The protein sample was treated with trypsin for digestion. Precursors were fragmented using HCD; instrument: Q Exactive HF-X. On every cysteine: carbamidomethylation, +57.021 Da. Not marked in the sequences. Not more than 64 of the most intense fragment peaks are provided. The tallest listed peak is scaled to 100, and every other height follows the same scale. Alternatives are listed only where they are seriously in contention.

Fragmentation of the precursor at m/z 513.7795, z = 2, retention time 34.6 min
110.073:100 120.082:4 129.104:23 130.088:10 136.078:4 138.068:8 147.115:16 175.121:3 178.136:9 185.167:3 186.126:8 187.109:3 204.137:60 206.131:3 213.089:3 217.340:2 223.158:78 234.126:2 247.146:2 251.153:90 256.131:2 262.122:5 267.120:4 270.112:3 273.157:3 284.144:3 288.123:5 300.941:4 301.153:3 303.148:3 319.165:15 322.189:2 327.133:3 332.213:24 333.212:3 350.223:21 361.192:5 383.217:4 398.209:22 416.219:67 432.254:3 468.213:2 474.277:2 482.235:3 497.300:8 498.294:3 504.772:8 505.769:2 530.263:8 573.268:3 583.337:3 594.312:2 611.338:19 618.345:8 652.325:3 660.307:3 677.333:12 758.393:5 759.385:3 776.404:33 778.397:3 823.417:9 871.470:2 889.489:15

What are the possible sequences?
HLVFNPN[+0.9840]GK (99%)

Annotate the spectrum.
110.073 [imm. H], 251.153 [b2], 223.158 [a2], 416.219 [y4], 204.137 [y2], 776.404 [y7], 332.213 [b3-H2O], 129.104 [y1-H2O], 398.209 [y4-H2O], 350.223 [b3], 611.338 [b5], 147.115 [y1], 319.165 [y3], 889.489 [y8], 677.333 [y6], 130.088 [y1-NH3], 823.417 [b7], 530.263 [y5], 504.772 [p-H2O 2+], 186.126 [y2-H2O], 361.192 [int(VFN)], 262.122 [int(FN)], 120.082 [imm. F], 213.089 [int(PN[+0.9840])], 270.112 [int(PN[+0.9840]G)], 187.109 [y2-NH3], 327.133 [int(NPN[+0.9840])], 301.153 [y3-H2O], 660.307 [y6-NH3], 594.312 [b5-NH3], 474.277 [int(LVFN)], 247.146 [int(VF)], 234.126 [int(FN-CO)]

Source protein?
Lactonase family protein (RAK27_01420, A0AAW9JP01, Carnobacterium maltaromaticum), residues 194 to 202.

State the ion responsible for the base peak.
m/z 110.073 is due to imm. H, that is, the immonium ion of histidine.

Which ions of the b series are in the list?
b2, b3, b5 and b7.